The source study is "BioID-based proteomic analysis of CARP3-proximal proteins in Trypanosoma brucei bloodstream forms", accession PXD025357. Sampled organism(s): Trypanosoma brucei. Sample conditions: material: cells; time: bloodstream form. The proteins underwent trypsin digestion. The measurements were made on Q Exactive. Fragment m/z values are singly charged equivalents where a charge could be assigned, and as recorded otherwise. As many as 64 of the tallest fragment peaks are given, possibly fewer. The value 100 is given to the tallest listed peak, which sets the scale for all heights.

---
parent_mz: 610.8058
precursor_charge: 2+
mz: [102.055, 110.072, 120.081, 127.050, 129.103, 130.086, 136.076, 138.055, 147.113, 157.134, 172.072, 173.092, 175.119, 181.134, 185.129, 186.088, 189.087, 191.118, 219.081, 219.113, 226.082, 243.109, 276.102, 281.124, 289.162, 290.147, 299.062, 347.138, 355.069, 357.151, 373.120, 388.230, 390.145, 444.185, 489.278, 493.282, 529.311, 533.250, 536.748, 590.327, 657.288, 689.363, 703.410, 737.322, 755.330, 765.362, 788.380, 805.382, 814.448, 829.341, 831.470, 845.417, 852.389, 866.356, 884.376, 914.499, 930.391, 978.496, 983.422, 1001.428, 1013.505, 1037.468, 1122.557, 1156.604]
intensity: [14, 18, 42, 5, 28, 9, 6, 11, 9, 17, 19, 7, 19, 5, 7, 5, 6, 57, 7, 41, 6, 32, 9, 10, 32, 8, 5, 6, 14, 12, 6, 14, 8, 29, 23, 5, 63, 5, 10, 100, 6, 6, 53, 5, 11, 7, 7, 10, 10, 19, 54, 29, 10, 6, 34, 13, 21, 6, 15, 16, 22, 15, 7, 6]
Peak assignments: {"y1 +R": 175.119, "y3 +GG": 289.162, "y4 +V": 388.230, "y5 +T": 489.278, "y6 +T": 590.327, "y7 +I": 703.410, "y8 +Q": 831.470, "y9 +M[+15.9949]": 978.496, "b2 +GN": 172.072, "b3 +A": 243.109, "b4 +M[+15.9949]": 390.145, "y8-17": 814.448, "b3-17": 226.082, "b4-17": 373.120, "internal AM[+15.9949]Q": 347.138}
Top candidate: GNAM[+15.9949]QITTVGGR [99%]
Theoretical neutral mass: 1219.5979 Da | Precursor mass error: -0.7 ppm | Intensity explained: 35% | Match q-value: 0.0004 | Protein match: Uncharacterized protein (Tb09.211.0290, Q38ED2) | Location: 554-565 | Observed mass: 1219.597 Da | Residues the ladder does not order: G1-N2